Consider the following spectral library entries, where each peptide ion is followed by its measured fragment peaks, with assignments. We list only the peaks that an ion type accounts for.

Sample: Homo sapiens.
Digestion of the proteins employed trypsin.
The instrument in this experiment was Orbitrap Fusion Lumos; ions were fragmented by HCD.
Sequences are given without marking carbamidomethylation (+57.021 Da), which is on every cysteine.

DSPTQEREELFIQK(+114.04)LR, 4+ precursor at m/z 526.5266
1185.536 = 15 b10
918.552 = 21 y6
902.990 = 41 y13^2 13C
902.494 = 33 y13^2
893.984 = 13 y13-NH3^2
852.466 = 29 y12^2 13C
851.966 = 19 y12^2
771.483 = 37 y5
658.401 = 100 y4
641.374 = 21 y4-NH3
634.683 = 37 y14^3 13C
634.346 = 25 y14^3
584.265 = 11 b10-H2O^2
530.342 = 60 y3
288.203 = 35 y2
203.066 = 25 b2
175.119 = 18 y1
175.071 = 70 a2
Estimated confidence: secure, 99%

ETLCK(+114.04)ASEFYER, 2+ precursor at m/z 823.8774
1303.587 = 23 y9
1143.542 = 51 y8
901.404 = 100 y7
830.366 = 60 y6
815.374 = 13 prec-NH3^2
743.339 = 16 y5
652.294 = 16 y9^2
614.299 = 23 y4
467.223 = 13 y3
175.118 = 11 y1
Estimated confidence: secure, 99%